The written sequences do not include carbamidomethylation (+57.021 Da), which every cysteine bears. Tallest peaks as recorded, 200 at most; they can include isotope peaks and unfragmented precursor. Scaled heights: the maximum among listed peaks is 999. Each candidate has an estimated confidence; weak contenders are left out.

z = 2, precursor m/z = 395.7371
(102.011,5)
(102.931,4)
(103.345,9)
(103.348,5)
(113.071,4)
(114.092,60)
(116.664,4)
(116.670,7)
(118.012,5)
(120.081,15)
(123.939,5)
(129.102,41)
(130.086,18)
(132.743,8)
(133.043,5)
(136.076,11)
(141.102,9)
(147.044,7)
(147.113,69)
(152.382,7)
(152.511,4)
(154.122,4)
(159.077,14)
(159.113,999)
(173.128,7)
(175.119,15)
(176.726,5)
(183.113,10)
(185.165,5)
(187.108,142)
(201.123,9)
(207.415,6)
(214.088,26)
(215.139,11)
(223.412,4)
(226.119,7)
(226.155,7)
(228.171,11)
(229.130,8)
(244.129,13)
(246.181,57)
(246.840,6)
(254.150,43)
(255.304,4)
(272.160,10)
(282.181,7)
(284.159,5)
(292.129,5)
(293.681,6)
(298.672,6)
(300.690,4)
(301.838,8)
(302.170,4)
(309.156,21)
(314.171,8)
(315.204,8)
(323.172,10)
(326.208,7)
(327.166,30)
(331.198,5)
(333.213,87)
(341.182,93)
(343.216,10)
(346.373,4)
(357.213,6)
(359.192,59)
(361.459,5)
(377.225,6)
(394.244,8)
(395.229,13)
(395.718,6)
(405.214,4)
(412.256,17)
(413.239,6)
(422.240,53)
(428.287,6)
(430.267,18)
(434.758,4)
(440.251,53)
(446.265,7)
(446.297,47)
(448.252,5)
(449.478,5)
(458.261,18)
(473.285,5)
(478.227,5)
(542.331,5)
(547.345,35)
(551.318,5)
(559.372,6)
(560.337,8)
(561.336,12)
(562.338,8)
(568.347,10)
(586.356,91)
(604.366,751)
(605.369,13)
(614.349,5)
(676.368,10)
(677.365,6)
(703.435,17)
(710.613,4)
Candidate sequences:
  SVGTLSVK 0.99
Modified residues: none
Molecular formula: C34H63N9O12
Monoisotopic mass: 789.4596 Da
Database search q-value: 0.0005
Peak labels:
y1-18: 129.102
y1-17: 130.086
y1: 147.113
int GT: 159.077
a2: 159.113
int LS-28: 173.128
int LS-18: 183.113
b2: 187.108
int LS: 201.123
y4-17^2+: 215.139
b3-18: 226.119
y2-18: 228.171
b3: 244.129
y2: 246.181
int GTL-18: 254.150
int GTL: 272.160
int TLS-18: 284.159
y6-18^2+: 293.681
int TLS: 302.170
y3-18: 315.204
b4-18: 327.166
y3: 333.213
y7-18^2+: 343.216
int GTLS: 359.192
y4-18: 428.287
a5: 430.267
b5-18: 440.251
y4: 446.297
b5: 458.261
y5: 547.345
y6-18: 586.356
y6: 604.366
y6 iso1: 605.369
y7: 703.435

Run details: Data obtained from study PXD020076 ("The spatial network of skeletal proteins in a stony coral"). Source species: Stylophora pistillata. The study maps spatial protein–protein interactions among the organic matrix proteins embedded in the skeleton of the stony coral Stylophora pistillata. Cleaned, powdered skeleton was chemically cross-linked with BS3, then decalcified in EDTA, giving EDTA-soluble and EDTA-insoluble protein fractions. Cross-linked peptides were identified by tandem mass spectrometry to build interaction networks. Proteins were digested with trypsin. The measurements were made on Q Exactive HF.